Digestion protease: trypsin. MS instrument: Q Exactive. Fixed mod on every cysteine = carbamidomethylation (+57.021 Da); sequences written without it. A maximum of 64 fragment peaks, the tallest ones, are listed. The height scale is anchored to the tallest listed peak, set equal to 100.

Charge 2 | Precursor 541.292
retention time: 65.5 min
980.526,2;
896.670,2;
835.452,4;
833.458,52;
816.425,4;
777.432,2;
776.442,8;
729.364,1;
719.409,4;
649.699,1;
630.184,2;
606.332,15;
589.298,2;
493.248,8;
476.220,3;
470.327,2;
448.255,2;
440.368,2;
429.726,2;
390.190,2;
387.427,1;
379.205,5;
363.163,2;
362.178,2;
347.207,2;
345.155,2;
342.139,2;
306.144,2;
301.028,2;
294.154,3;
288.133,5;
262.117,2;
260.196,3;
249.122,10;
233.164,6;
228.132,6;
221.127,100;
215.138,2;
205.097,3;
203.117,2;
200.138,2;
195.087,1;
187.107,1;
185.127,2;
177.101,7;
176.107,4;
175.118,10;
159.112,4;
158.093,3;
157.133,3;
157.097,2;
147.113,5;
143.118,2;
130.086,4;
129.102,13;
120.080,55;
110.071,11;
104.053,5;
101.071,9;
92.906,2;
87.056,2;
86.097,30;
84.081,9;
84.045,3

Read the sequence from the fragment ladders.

Converting the precursor at m/z 541.292 (2+) to neutral mass gives 1080.569 Da.

Here is the y series, read from the C-terminus and starting from water plus a proton (19.018):
y1 175.118: +156.100 = R
y3 379.205: +204.087 = a gap that fits F + G (order open)
y4 493.248: +114.043 = N
y5 606.332: +113.084 = L/I
y6 719.409: +113.077 = L/I
y7 776.442: +57.033 = G
y8 833.458: +57.016 = G
y9 980.526: +147.068 = F
Difference between MH+ and the last y ion: 101.05 = T

b series, N-terminal residue first, counted from a proton (1.007):
b2 249.122: +248.115 = a gap that fits F + T (order open)
b3 306.144: +57.022 = G
b4 363.163: +57.019 = G

Result: TFGGLLN(204.087 Da)R, incomplete where a mass is shown. I and L are not distinguished.

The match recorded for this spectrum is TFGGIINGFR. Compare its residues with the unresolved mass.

Gap 204.087 -> GF (204.090)
Total: 1080.572 Da calculated, 1080.569 Da from the precursor.

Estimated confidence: firm, 99%
Peaks accounted for: Imm-L/I = 86.10, Imm-N = 87.06, Imm-F = 120.08, y1-NH3 = 158.09, y1 = 175.12, int FG-CO = 177.10, int IN-CO = 200.14, int FG = 205.10, a2 = 221.13, int IN = 228.13, b2 = 249.12, int FGG = 262.12, b3-H2O = 288.13, b3 = 306.14, b4-H2O = 345.16, y3-NH3 = 362.18, b4 = 363.16, y3 = 379.21, y4-NH3 = 476.22, y4 = 493.25, y5-NH3 = 589.30, y5 = 606.33, y6 = 719.41, y7 = 776.44, y8-NH3 = 816.43, y8 = 833.46, y9 = 980.53